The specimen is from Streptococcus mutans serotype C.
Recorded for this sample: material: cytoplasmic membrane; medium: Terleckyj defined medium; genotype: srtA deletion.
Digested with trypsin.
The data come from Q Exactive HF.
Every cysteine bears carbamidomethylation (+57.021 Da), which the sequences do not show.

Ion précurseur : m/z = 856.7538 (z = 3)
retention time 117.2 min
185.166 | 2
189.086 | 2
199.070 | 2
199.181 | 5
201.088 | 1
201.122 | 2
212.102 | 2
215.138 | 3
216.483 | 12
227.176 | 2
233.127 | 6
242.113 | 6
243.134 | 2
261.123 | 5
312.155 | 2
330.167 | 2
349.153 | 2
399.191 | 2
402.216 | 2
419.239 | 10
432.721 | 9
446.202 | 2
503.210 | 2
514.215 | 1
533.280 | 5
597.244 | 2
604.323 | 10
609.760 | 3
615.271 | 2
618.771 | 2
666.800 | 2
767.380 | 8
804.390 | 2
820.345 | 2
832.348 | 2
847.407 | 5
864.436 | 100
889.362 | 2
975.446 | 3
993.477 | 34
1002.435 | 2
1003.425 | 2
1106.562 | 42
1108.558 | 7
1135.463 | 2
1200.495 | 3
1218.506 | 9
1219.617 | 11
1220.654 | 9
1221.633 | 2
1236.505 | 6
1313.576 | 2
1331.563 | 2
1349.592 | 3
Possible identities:
#1 STAENTTDSLDTLIIEPYANPFR [99%]
Modified residues: none; Calculated mass: 2567.2391 Da; Intensity explained: 81%; Organism: Streptococcus mutans; Observed mass: 2567.240 Da; Stretches of unproven order: S1-T2, A3-N5, T6-D8, S9-D11, P21-R23
Identified fragments: y7 (864.436) | y9 (1106.562) | y8 (993.477) | y3 (419.239) | y5 (604.323) | b12-H2O (1218.506) | y7++ (432.721) | y6 (767.380) | b12 (1236.505) | internal PY-CO (233.127) | b3-H2O (242.113) | y4 (533.280) | internal LI-CO (199.181) | y7-NH3 (847.407) | internal PY (261.123) | internal TL (215.138) | b13 (1349.592) | b10-H2O (1002.435) | internal LI (227.176) | b2 (189.086) | b11 (1135.463) | b8 (820.345) | internal YAN (349.153) | y3-NH3 (402.216) | internal IE (243.134) | internal SL (201.122) | internal LDT-H2O (312.155) | internal LDT (330.167) | b9-H2O (889.362) | internal PYAN (446.202) | b10-NH3 (1003.425) | internal NP (212.102) | b5 (503.210) | internal AE (201.088)